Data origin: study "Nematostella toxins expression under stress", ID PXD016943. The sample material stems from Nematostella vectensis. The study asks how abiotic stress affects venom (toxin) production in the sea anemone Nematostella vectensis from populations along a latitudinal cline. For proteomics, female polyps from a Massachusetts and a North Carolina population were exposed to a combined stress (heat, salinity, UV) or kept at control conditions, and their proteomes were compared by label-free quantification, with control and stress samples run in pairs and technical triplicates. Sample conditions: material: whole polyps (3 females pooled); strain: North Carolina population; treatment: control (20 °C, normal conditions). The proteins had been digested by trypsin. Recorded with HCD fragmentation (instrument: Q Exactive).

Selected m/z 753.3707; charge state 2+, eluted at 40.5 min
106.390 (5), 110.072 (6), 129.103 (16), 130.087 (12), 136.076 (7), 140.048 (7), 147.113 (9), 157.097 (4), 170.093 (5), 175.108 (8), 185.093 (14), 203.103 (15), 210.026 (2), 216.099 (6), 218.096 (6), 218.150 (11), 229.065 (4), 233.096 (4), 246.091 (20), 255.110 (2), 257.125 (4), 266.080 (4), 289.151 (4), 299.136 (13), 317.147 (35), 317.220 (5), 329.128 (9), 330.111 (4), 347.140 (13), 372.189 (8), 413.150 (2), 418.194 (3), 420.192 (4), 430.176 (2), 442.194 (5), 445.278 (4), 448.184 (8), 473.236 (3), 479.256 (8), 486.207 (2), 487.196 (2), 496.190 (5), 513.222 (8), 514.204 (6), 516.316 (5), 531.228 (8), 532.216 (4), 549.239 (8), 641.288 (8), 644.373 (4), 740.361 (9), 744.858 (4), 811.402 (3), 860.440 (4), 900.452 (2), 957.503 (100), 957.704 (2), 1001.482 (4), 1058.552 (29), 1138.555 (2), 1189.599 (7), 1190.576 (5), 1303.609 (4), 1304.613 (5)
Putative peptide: TTNMTPSEQAQVAK [99%]
Formula: C61H104N18O24S
Backbone bonds with an ion: 11 of 13
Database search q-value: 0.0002
Source protein: Mitochondrial import receptor subunit TOM70 (NEMVEDRAFT_v1g234457, A7RTM1)
Residues: 70-83
Order not shown by the fragments: S7-E8
Peak annotations:
106.390 5 n/a
110.072 6 n/a
129.103 16 y1-H2O
130.087 12 y1-NH3
136.076 7 n/a
140.048 7 n/a
147.113 9 y1
157.097 4 n/a
170.093 5 n/a
175.108 8 a2
185.093 14 b2-H2O
203.103 15 b2
210.026 2 n/a
216.099 6 internal TN
218.096 6 internal NM-CO
218.150 11 y2
229.065 4 n/a
233.096 4 internal MT
246.091 20 internal NM
255.110 2 n/a
257.125 4 n/a
266.080 4 n/a
289.151 4 a3
299.136 13 b3-H2O
317.147 35 b3
317.220 5 y3
329.128 9 internal TNM-H2O
330.111 4 n/a
347.140 13 internal TNM
372.189 8 n/a
413.150 2 n/a
418.194 3 n/a
420.192 4 a4
430.176 2 b4-H2O
442.194 5 internal PSEQ
445.278 4 y4
448.184 8 b4
473.236 3 n/a
479.256 8 y9 2+
486.207 2 n/a
487.196 2 n/a
496.190 5 n/a
513.222 8 n/a
514.204 6 n/a
516.316 5 y5
531.228 8 b5-H2O
532.216 4 n/a
549.239 8 b5
641.288 8 internal PSEQAQ
644.373 4 y6
740.361 9 n/a
744.858 4 prec-NH3 2+
811.402 3 n/a
860.440 4 y8
900.452 2 n/a
957.503 100 y9
957.704 2 n/a
1001.482 4 n/a
1058.552 29 y10
1138.555 2 n/a
1189.599 7 y11
1190.576 5 n/a
1303.609 4 n/a
1304.613 5 n/a